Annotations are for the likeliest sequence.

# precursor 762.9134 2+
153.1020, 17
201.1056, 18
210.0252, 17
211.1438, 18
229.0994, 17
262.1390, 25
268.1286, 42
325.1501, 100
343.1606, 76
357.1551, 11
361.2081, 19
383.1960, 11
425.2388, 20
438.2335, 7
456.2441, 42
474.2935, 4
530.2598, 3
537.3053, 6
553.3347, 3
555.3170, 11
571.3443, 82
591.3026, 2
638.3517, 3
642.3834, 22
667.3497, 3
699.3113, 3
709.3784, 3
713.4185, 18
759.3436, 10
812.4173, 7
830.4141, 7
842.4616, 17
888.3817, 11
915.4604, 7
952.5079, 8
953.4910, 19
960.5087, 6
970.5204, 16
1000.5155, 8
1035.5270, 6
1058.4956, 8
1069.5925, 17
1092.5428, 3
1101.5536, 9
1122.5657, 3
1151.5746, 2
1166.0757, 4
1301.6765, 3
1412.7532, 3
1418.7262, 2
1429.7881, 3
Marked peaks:
mz,ion
262.1390,y2
361.2081,y3
474.2935,y4
571.3443,y5
642.3834,y6
713.4185,y7
842.4616,y8
970.5204,y9
1069.5925,y10
343.1606,b4
456.2441,b5
555.3170,b6
812.4173,b8
553.3347,y5-H2O
952.5079,y9-H2O
953.4910,y9-NH3
268.1286,b3-H2O
325.1501,b4-H2O
438.2335,b5-H2O
537.3053,b6-H2O
211.1438,int PL
425.2388,int PLVD
Match: (fo)-IGSGLVQEAAPLVDK 85%
PTMs: formylation on the N-terminus
Molecular formula: C67H113N17O23
Monoisotopic mass: 1523.8195 Da
Share of listed intensity explained: 74%
Measured neutral mass: 1523.812 Da
Stretches of unproven order: I1-G4, D14-K15

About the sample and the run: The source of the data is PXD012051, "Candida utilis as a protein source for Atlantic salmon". Species: Salmo salar. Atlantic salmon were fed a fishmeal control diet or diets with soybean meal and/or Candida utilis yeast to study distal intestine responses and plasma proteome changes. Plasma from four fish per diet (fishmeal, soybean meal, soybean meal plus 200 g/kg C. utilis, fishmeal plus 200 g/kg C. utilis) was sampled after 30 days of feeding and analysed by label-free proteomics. Recorded for this sample: material: blood plasma. Enzyme: trypsin. Spectra were acquired on Q Exactive.